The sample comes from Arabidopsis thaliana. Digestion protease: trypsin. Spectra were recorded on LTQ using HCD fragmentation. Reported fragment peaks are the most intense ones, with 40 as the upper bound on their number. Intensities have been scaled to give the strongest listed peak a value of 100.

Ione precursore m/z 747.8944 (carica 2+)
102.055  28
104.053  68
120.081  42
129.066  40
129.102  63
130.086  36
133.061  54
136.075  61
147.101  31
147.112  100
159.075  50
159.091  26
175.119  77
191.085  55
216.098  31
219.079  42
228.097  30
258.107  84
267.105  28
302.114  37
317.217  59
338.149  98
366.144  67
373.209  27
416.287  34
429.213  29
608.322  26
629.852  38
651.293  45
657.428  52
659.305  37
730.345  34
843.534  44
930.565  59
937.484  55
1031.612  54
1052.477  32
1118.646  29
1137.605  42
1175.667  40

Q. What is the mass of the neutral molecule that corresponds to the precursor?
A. 1493.774 Da, obtained as 2 × (m/z − 1.00728).

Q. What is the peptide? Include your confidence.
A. MSTGSTSSVLQVAVK
Confidence: secure, 99%

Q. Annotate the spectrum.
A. y1 (147.112) | y3 (317.217) | y4 (416.287) | y6 (657.428) | y8 (843.534) | y9 (930.565) | y10 (1031.612) | y11 (1118.646) | y12 (1175.667) | b2 (219.079) | y1-H2O (129.102) | y1-NH3 (130.086) | y13-H2O²⁺ (629.852) | b3-H2O (302.114) | a2 (191.085) | immonium M (104.053)

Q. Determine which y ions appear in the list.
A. y1, y3, y4, y6, y8, y9, y10, y11 and y12.

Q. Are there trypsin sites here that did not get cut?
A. None were missed.

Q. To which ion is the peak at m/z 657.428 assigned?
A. m/z 657.428 is y6: the last 6 residues (LQVAVK), charge 1+.

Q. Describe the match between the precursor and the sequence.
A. Error in ppm: -1.1 (calculated m/z 747.8952).